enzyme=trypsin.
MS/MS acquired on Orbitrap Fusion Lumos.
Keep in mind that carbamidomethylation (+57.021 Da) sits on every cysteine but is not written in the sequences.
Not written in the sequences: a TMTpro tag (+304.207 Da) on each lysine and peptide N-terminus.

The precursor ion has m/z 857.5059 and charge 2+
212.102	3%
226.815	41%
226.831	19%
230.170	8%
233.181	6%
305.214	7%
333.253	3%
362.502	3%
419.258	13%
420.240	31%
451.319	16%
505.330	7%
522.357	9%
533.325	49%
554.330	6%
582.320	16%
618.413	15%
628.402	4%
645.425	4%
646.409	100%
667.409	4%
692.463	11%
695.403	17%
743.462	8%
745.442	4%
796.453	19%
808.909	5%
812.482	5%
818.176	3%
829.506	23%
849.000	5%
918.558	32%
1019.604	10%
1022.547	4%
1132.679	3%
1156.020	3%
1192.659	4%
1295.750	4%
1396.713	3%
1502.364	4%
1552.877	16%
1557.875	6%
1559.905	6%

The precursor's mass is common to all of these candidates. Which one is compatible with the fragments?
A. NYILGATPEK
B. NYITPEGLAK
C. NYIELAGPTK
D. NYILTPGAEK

Selected: B, NYITPEGLAK.

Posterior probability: 0.99
Assignments:
- y1, 451.319
- y2, 522.357
- y4, 692.463
- y6, 918.558
- y7, 1019.604
- y8, 1132.679
- y9, 1295.750
- b1, 419.258
- b2, 582.320
- b3, 695.403
- b4, 796.453
- b6, 1022.547
- b8, 1192.659
- y2-NH3, 505.330
- y3-NH3, 618.413
- a2, 554.330
- a3, 667.409
- prec-NH3^2, 849.000
- cleaved tag, 305.214